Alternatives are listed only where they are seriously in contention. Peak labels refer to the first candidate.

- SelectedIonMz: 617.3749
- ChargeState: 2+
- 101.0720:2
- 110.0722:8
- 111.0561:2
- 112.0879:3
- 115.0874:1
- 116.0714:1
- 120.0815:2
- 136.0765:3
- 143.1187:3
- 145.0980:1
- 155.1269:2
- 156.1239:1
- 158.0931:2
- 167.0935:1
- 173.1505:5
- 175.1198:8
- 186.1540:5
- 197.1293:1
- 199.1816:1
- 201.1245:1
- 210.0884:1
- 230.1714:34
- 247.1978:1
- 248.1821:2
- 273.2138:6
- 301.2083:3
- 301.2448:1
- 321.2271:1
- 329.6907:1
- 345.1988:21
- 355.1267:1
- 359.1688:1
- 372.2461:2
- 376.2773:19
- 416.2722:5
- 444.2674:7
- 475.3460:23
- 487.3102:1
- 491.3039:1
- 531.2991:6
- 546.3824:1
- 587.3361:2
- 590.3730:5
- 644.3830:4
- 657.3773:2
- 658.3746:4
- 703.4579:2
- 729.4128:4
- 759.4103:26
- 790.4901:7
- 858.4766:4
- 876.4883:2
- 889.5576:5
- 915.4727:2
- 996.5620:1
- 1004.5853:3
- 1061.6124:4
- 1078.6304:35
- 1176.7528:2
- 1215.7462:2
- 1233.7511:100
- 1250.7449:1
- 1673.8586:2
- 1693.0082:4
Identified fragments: {"230.1714": "tag ion", "345.1988": "b1", "376.2773": "y1", "416.2722": "a2", "444.2674": "b2", "475.3460": "y2", "531.2991": "b3", "590.3730": "y3", "644.3830": "b4", "703.4579": "y4", "759.4103": "b5", "790.4901": "y5", "858.4766": "b6", "889.5576": "y6", "1233.7511": "precursor"}
Candidate sequences: {"[TMT6plex]-DVSLDVK[TMT6plex]": 0.99}
PTMs: a TMT 6/10/11-plex tag on the N-terminus and a TMT 6/10/11-plex tag on K7; Calculated monoisotopic mass: 1232.7382 Da; Error: -2.4 ppm; Matched intensity: 64%; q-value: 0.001; Observed mass: 1232.735 Da; Order not shown by the fragments: none

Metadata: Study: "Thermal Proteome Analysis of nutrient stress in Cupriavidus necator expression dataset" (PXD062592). The sample under study is from Cupriavidus necator H16. Experimental condition: strain: H16; material: cells. Peptides were generated by digestion with trypsin. Acquisition was done on Q Exactive. Processing: isotope clusters collapsed and converted to charge 1; other peaks left as measured.